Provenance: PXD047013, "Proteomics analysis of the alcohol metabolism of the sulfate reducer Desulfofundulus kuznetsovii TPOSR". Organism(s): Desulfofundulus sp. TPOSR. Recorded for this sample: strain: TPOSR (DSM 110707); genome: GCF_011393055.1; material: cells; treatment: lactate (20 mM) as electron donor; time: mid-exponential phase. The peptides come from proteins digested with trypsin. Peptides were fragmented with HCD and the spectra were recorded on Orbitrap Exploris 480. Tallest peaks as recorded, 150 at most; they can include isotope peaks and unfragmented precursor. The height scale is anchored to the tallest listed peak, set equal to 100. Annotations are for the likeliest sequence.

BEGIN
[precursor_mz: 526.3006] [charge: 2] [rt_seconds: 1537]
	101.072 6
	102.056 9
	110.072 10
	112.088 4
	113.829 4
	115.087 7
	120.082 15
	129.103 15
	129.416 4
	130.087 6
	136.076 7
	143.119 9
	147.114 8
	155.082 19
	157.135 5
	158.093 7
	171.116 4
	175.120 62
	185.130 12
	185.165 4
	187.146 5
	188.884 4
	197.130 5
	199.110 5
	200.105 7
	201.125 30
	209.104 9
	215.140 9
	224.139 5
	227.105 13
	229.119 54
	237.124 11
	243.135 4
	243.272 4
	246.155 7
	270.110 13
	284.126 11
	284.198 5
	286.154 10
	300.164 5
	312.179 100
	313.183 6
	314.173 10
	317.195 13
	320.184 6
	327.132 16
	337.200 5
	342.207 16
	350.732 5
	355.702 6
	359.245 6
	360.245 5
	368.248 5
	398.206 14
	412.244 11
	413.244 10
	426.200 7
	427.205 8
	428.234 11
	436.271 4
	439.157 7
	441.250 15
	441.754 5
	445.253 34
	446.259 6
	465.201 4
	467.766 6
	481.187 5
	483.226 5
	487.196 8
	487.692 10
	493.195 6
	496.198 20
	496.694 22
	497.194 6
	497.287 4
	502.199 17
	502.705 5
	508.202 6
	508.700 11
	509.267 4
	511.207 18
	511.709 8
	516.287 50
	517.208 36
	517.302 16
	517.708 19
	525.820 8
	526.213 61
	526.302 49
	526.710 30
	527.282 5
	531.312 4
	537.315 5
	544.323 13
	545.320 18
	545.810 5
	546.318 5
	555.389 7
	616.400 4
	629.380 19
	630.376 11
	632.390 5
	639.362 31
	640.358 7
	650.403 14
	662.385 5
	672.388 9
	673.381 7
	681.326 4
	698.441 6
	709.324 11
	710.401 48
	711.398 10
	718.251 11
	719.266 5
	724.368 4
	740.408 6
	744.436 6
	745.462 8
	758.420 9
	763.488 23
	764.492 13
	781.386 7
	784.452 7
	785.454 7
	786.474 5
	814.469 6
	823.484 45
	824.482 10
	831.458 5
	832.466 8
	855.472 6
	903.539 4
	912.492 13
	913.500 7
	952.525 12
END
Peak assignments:
ion	m/z
y1 +R	175.120
y2 +H	312.179
y3 +D	427.205
y5 +LV	639.362
y5²⁺	320.184
y6 +A	710.401
y6²⁺	355.702
y7 +L	823.484
y7²⁺	412.244
y8 +E	952.525
b2 +VE	229.119
b3 +L	342.207
y1-NH3	158.093
y8-H2O²⁺	467.766
a2	201.125
precursor-H2O²⁺	517.302
precursor²⁺	526.302
int ALV	284.198
int ELA	314.173
immonium E	102.056
immonium H	110.072
immonium R-NH3	112.088
y2 M+1	313.183
y6 M+1	711.398
y7 M+1	824.482
Sequences that fit:
1. VELALVDHR, 99%
Mods: none | Monoisotopic mass: 1050.5822 Da | Error: +4.2 ppm | Bonds covered: 7 of 8 | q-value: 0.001 | From protein: Predicted RNA-binding protein (SAMN02745219_00572, A0A1M6C2Q7) | Position in protein: 48-56 | Neutral mass: 1050.587 Da | Cleavage: one end was not made by the enzyme | Residues whose order the peaks leave open: L5-V6